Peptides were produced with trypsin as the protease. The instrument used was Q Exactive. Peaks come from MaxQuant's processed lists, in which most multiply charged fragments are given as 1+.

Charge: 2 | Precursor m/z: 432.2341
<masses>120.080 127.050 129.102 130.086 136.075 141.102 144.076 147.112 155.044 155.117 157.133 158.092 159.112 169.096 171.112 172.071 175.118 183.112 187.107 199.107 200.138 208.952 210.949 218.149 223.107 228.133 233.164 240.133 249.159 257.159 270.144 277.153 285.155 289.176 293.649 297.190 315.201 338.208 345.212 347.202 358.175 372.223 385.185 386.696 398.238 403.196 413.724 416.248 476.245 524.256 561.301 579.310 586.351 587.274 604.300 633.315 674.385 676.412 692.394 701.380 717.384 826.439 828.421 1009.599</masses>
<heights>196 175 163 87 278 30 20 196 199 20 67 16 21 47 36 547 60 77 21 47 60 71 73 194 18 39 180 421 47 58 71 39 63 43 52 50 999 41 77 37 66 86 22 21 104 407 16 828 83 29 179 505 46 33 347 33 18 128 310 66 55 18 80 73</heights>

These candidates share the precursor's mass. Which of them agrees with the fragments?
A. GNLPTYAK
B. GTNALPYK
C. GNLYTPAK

Answer: C (GNLYTPAK). The matched b and y ions number 6 for A, 1 for B and 8 for C.

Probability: 0.99
Peak annotations: 315.201 = y3, 416.248 = y4, 172.071 = b2, 579.310 = y5, 692.394 = y6, 136.075 = Imm-Y, 155.044 = b2-NH3, 147.112 = y1, 218.149 = y2, 561.301 = y5-H2O, 129.102 = y1-H2O, 398.238 = y4-H2O, 130.086 = y1-NH3, 270.144 = internal TPA, 285.155 = b3, 200.138 = y2-H2O, 257.159 = a3, 297.190 = y3-H2O, 199.107 = internal TP, 249.159 = internal LY-CO, 169.096 = internal PA, 277.153 = internal LY, 228.133 = internal NL, 171.112 = internal TP-CO, 141.102 = internal PA-CO, 144.076 = a2, 674.385 = y6-H2O